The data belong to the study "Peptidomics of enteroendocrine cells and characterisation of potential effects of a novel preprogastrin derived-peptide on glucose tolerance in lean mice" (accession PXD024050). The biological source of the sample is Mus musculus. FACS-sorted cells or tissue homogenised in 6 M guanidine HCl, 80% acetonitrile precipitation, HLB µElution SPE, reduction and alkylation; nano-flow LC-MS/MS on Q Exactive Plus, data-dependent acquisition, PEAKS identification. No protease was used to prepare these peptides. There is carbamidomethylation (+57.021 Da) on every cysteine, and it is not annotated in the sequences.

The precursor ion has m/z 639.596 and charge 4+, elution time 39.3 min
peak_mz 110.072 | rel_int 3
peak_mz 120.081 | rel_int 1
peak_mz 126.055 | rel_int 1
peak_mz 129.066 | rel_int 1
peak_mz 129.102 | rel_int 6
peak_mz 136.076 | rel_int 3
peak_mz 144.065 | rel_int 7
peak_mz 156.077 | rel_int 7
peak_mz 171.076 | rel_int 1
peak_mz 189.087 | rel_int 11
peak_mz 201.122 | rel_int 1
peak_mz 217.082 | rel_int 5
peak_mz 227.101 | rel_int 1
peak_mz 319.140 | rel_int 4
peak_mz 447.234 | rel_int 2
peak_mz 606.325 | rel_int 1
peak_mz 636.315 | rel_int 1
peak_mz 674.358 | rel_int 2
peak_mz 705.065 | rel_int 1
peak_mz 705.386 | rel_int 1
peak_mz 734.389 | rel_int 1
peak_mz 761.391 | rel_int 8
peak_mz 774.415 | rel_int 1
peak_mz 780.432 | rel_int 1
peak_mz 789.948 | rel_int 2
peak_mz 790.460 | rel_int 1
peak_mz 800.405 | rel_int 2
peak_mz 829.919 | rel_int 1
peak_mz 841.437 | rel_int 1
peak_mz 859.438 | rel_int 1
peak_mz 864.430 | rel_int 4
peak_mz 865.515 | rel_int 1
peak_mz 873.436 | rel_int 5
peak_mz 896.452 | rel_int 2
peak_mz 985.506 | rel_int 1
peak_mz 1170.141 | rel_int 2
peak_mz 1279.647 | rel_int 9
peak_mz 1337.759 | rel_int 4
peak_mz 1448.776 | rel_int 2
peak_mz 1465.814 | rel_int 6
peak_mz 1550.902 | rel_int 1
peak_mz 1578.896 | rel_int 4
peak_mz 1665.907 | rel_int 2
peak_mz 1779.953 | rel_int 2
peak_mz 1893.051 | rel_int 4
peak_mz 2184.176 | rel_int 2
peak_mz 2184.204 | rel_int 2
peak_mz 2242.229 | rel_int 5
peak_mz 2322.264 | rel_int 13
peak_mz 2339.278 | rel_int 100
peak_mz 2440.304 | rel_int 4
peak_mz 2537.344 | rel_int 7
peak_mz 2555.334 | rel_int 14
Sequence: DTPELQRIKKTQDQISNIKYH
ID confidence: very high
Not ruled out: none
Modifications: none; Elemental formula: C111H183N33O36; Backbone bonds with an ion: 9 of 20; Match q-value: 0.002; Species: Mus musculus; Precursor neutral mass: 2554.355 Da
Peak assignments: 156.077 = y1+, 319.140 = y2+, 447.234 = y3+, 674.358 = y5+, 761.391 = y6+, 705.065 = y17+++, 2242.229 = y18+, 2339.278 = y19+, 1170.141 = y19++, 780.432 = y19+++, 2440.304 = y20+, 217.082 = b2+, 985.506 = y8-NH3+, 2322.264 = y19-NH3+, 189.087 = a2+, 201.122 = internal IS, 227.101 = internal PE, 110.072 = imm H, 136.076 = imm Y